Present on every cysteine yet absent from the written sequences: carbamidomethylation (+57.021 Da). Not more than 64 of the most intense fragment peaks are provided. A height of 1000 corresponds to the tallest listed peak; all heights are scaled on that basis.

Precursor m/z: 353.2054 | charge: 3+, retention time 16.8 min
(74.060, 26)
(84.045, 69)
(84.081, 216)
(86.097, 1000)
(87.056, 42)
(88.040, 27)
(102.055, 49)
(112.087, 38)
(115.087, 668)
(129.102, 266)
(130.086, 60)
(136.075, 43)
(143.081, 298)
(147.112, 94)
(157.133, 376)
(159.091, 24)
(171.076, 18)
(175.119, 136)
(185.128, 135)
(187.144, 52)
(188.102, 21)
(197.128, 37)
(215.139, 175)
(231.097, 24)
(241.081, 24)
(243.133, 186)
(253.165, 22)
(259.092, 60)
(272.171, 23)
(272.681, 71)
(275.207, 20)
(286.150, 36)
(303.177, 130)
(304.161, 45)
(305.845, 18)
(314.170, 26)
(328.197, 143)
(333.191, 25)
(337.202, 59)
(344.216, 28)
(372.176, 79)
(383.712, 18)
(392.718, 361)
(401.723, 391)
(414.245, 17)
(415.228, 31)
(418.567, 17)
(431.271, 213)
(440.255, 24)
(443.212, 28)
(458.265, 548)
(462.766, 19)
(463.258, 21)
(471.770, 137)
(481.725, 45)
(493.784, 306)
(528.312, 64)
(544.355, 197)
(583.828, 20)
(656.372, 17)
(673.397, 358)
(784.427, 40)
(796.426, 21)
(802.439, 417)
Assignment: AAIEEIKQR, probability 0.99
Modified residues: none
Formula: C45H80N14O15
Precursor error: +1.5 ppm
Explained intensity: 84%
Bonds covered: 8 of 8
Source protein: Nucleolar protein 12 (NOL12, Q9UGY1)
Species: Homo sapiens
Peak identities: imm(L/I) = 86.097; a2 = 115.087; y7++ = 458.265; y6 = 802.439; y6++ = 401.723; AI-CO internal = 157.133; y6-H2O++ = 392.718; y5 = 673.397; y8++ = 493.784; b2 = 143.081; imm(K-NH3) = 84.081; y3 = 431.271; y4 = 544.355; IE internal = 243.133; IE-CO internal = 215.139; y5-H2O++ = 328.197; y1 = 175.119; AI internal = 185.128; y2 = 303.177; IEE internal = 372.176; y4++ = 272.681; imm(E-H2O) = 84.045; EE internal = 259.092; y5++ = 337.202; imm(E) = 102.055; y6-H2O = 784.427; imm(R-NH3) = 112.087; y2-NH3 = 286.150; AIEE internal = 443.212; AIE internal = 314.170; EE-H2O internal = 241.081; EE-CO internal = 231.097; y7+++ = 305.845; y5-NH3 = 656.372; y3-NH3 = 414.245

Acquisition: The sample derives from Homo sapiens. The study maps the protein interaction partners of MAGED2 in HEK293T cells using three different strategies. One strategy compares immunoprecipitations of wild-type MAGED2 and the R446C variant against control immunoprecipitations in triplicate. Recorded for this sample: strain: HEK293T; material: cells. Digestion of the proteins employed trypsin. Method used for fragmentation: HCD.